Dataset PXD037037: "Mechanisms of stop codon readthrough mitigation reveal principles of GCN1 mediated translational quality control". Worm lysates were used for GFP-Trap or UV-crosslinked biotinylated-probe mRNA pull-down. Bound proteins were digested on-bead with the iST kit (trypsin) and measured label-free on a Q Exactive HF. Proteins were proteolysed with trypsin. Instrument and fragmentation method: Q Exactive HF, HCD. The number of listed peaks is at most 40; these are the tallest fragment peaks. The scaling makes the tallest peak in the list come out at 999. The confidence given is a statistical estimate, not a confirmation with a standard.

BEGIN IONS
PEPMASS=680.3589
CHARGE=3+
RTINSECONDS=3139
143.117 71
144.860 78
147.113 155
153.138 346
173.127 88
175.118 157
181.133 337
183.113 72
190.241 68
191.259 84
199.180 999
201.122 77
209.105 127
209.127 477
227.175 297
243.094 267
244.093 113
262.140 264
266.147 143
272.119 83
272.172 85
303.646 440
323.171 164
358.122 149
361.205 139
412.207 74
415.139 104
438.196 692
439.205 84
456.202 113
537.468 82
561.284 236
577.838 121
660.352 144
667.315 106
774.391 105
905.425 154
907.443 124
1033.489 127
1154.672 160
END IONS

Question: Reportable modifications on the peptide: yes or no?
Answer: Negative.

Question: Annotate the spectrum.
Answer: y1 = 147.113; a2 = 199.180; b2 = 227.175; y2 = 262.140; y3 = 361.205; y5 = 561.284; y6 = 660.352; y7 = 774.391; y8 = 905.425; y9 = 1033.489

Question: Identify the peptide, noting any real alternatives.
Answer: IIGAKDHASIQMNVAEVDK
Confidence: 99%

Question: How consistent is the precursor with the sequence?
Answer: The calculated value is m/z 680.3579, and the resulting error is +1.5 ppm.